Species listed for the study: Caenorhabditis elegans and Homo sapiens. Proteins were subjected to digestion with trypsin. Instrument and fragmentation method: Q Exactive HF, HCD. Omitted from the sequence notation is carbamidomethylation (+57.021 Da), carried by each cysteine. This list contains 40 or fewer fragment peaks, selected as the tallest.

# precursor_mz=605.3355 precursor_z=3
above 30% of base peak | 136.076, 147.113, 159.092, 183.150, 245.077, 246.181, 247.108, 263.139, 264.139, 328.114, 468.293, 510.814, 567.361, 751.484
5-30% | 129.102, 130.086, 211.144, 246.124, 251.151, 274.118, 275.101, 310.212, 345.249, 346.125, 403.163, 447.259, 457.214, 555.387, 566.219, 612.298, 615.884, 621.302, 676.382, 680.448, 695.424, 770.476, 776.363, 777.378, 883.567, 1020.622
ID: QYEYPIHLSQPIVVK
Match probability: 0.99
Mods: none
Formula: C86H132N20O23
Calculated monoisotopic mass: 1812.9774 Da
Mass error: +4.0 ppm
Share of listed intensity explained: 53%
Cleavages seen: 9 of 14
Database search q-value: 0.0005
Protein's organism: Caenorhabditis elegans
Neutral mass: 1812.985 Da
Order taken from the database: Q1-Y4, S9-Q10, P11-I12
Interpreted peaks:
129.102 → y1-18
130.086 → y1-17
136.076 → immonium Y
147.113 → y1
183.150 → internal-PI-28
211.144 → internal-PI
246.181 → y2
251.151 → internal-IH
274.118 → b2-18
275.101 → b2-17
310.212 → internal-PIV
345.249 → y3
403.163 → b3-18
457.214 → b7-18^2
510.814 → y9^2
555.387 → y5
567.361 → y10^2
615.884 → y11^2
621.302 → b10-18^2
676.382 → internal-PIHLSQ
770.476 → y7
776.363 → b6-18
883.567 → y8
1020.622 → y9